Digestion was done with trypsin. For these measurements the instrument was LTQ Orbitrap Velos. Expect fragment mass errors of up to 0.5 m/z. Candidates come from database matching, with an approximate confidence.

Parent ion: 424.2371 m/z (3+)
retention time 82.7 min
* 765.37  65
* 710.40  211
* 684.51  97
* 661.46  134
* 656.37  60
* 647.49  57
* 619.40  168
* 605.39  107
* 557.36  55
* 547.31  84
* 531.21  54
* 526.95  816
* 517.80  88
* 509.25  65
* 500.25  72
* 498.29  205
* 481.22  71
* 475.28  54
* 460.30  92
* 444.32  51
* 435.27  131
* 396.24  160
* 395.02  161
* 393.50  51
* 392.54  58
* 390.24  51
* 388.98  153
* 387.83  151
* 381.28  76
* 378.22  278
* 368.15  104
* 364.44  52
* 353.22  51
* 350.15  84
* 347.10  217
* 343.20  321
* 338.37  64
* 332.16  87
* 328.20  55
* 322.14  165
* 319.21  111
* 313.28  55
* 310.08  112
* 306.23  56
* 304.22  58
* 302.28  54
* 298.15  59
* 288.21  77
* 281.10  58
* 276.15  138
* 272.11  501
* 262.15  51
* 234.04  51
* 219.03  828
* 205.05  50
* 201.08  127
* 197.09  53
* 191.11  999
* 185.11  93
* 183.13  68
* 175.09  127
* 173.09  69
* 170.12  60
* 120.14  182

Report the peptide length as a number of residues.
12 residues long.

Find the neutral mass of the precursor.
1269.689 Da, found by subtracting 1.00728 from the m/z and multiplying the difference by 3.

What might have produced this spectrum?
AFGAITPSTHLR (confidence 0.99)

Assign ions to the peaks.
191.11 -> a2; 219.03 -> b2; 526.95 -> y10(2+); 272.11 -> b6-H2O(2+); 347.10 -> b4; 710.40 -> y6; 498.29 -> y9(2+); 120.14 -> immonium F; 276.15 -> b3; 175.09 -> y1; 201.08 -> b2-H2O; 460.30 -> b5; 517.80 -> y10-H2O(2+); 288.21 -> y2; 509.25 -> y4-NH3; 281.10 -> b6(2+)

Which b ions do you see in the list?
b2, b3, b4, b5 and b6.